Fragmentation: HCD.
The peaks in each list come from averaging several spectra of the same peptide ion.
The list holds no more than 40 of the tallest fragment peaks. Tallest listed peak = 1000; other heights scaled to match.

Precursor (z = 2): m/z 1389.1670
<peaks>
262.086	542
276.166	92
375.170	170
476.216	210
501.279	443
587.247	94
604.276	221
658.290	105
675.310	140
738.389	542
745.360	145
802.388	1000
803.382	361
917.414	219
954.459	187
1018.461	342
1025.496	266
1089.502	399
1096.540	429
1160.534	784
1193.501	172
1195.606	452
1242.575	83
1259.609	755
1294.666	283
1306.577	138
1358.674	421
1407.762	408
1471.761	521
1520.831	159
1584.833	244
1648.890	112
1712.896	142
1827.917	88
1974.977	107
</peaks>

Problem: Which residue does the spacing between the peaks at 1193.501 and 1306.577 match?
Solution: A residue mass of 113.084, that of leucine or isoleucine (L/I), matches the observed gap of 113.076.

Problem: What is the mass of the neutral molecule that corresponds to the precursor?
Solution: In daltons, 2776.319, from (m/z − 1.00728) × 2.

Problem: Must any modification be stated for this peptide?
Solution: Yes. To be listed: oxidation on M2, oxidation on M9 and oxidation on M23.

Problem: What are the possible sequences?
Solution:
  NM(ox)ITGAAQM(ox)DGAILVVAATDGPM(ox)PQTR, probability 0.99

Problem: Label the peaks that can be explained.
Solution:
m/z 276.166: y2
m/z 501.279: y4
m/z 745.360: y6
m/z 802.388: y7
m/z 917.414: y8
m/z 1018.461: y9
m/z 1089.502: y10
m/z 1160.534: y11
m/z 1259.609: y12
m/z 1358.674: y13
m/z 1471.761: y14
m/z 1584.833: y15
m/z 1712.896: y17
m/z 1827.917: y18
m/z 1974.977: y19
m/z 262.086: b2
m/z 375.170: b3
m/z 476.216: b4
m/z 604.276: b6
m/z 675.310: b7
m/z 803.382: b8
m/z 1193.501: b12
m/z 1306.577: b13
m/z 738.389: y7-CH4SO
m/z 954.459: y9-CH4SO
m/z 1025.496: y10-CH4SO
m/z 1096.540: y11-CH4SO
m/z 1195.606: y12-CH4SO
m/z 1242.575: y12-NH3
m/z 1294.666: y13-CH4SO
m/z 1407.762: y14-CH4SO
m/z 1520.831: y15-CH4SO
m/z 1648.890: y17-CH4SO
m/z 587.247: b6-NH3
m/z 658.290: b7-NH3

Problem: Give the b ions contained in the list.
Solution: b2, b3, b4, b6, b7, b8, b12 and b13.